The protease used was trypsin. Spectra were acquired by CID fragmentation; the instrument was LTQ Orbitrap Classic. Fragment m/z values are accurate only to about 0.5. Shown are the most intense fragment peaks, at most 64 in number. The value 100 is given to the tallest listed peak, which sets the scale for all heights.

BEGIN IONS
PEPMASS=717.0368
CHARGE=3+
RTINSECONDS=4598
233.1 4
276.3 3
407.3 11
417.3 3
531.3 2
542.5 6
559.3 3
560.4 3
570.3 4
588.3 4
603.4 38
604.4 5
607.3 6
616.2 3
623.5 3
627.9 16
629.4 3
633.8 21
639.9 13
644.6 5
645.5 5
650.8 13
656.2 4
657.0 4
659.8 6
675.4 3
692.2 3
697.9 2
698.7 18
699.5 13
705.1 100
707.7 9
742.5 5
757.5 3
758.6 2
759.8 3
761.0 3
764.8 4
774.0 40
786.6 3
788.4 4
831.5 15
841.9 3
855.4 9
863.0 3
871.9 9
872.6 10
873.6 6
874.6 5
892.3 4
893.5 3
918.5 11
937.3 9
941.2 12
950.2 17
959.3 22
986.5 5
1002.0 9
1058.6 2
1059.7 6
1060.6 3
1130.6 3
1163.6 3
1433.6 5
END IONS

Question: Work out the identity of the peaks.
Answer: 276.3 -> y(2) +EK, 407.3 -> y(3) +M, 603.4 -> y(5) +PV, 831.5 -> y(7) +DL, 918.5 -> y(8) +S, 1163.6 -> y(11) +GST, 959.3 -> y(18)^2, 233.1 -> b(2) +MT, 542.5 -> b(5) +PIV, 629.4 -> b(6) +S, 742.5 -> b(7) +I, 986.5 -> b(9) +IM, 1130.6 -> b(11) +GS, 659.8 -> b(13)^2 +TS, 774.0 -> b(15)^2 +DL, 871.9 -> b(17)^2 +PV, 937.3 -> b(18)^2 +M, 1002.0 -> b(19)^2 +E, 950.2 -> y(18)-H2O^2, 607.3 -> b(12)-H2O^2, 650.8 -> b(13)-H2O^2, 863.0 -> b(17)-H2O^2, 604.4 -> y(5) iso1

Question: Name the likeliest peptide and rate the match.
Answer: MTPIVSIIMGSTSDLPVMEK
Estimated confidence: secure, 99%

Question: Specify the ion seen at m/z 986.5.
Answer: m/z 986.5 = b(9); the first 9 residues (MTPIVSIIM), charge 1+.

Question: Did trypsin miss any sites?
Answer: None present.

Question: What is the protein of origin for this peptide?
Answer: N5-carboxyaminoimidazole ribonucleotide mutase (purE, A0A679HST8), residues 3 to 22.

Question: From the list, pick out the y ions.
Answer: y2, y3, y5, y7, y8, y11 and y18.